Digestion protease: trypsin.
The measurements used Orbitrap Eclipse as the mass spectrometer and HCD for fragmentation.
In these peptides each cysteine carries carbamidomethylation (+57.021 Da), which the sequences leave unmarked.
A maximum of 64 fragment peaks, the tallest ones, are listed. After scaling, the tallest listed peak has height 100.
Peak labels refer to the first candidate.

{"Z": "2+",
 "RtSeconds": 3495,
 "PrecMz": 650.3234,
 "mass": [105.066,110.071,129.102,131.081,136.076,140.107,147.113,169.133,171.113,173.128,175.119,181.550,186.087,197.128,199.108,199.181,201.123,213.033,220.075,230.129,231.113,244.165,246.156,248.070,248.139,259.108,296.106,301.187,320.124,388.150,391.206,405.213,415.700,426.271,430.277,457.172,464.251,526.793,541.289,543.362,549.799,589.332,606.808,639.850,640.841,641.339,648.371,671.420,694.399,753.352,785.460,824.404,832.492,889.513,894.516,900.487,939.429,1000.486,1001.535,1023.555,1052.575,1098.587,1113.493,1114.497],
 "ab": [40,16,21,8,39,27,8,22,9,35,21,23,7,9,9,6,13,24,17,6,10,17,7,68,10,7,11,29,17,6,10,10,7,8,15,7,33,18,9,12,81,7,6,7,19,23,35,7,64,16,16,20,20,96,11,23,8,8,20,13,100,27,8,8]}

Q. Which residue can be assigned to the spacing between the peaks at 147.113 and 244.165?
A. Taking the difference yields 97.052, in agreement with proline (P), residue mass 97.053.

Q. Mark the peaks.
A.
147.113  y1
244.165  y2
301.187  y3
464.251  y4
648.371  y5
832.492  y6
889.513  y7
1052.575  y8
526.793  y8 2+
606.808  y9 2+
248.070  b2
129.102  y1-H2O
220.075  a2
405.213  internal YGK[+56.0262]
426.271  internal GK[+56.0262]K[+56.0262]
589.332  internal YGK[+56.0262]K[+56.0262]
136.076  immonium Y

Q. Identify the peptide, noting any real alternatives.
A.
1. SCYGK[+56.0262]K[+56.0262]YGPK 0.90

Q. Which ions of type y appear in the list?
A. y1, y2, y3, y4, y5, y6, y7, y8 and y9.